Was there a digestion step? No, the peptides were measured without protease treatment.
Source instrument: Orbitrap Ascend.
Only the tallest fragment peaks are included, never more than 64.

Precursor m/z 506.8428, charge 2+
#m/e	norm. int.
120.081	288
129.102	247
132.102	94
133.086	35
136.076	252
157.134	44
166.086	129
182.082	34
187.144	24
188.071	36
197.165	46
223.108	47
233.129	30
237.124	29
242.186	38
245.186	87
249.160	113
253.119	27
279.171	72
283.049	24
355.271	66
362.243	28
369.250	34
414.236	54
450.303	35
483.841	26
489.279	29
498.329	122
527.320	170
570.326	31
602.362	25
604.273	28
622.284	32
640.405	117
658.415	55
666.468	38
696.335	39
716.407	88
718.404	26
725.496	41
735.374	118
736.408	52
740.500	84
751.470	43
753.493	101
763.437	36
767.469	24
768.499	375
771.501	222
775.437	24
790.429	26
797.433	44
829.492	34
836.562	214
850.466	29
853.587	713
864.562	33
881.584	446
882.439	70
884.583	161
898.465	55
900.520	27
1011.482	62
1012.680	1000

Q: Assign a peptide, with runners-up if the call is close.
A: KLIKDGLII
Estimated probability: 99%

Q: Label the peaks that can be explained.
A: 132.102 (y1), 245.186 (y2), 658.415 (y6), 771.501 (y7), 884.583 (y8), 242.186 (b2), 355.271 (b3), 768.499 (b7), 881.584 (b8), 640.405 (y6-H2O), 753.493 (y7-H2O), 751.470 (b7-NH3), 864.562 (b8-NH3), 740.500 (a7), 853.587 (a8), 498.329 (prec-NH3(2+)), 1012.680 (prec), 414.236 (int. IKDG)